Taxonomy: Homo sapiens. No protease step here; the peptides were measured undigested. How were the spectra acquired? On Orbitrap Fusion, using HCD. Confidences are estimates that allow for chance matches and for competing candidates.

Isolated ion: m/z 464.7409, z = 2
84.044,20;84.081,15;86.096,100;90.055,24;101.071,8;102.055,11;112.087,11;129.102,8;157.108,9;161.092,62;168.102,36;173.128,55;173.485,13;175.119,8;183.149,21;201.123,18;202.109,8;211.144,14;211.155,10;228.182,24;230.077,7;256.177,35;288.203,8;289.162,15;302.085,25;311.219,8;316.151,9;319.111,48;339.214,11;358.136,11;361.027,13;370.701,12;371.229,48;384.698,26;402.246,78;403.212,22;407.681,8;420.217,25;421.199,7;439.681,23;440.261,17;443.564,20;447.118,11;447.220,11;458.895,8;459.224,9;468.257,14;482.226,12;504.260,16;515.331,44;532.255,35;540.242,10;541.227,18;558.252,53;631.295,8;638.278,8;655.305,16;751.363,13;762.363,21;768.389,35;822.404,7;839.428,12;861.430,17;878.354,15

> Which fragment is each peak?
86.096 is immonium L/I, 161.092 is y(2), 173.128 is a(2), 558.252 is b(5), 371.229 is y(4), 768.389 is b(7), 90.055 is y(1), 84.044 is immonium Q-17, 201.123 is b(2), 541.227 is b(5)-17, 655.305 is b(6), 751.363 is b(7)-17, 839.428 is b(8), 358.136 is int. DNQ, 540.242 is b(5)-18, 316.151 is b(3), 101.071 is immonium Q, 638.278 is b(6)-17, 822.404 is b(8)-17

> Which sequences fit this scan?
SLDNQPLAA
Estimated confidence: 99%
Other possibilities: none

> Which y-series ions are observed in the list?
y1, y2 and y4.

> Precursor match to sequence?
By calculation the m/z is 464.7404, which means an error of +1.2 ppm.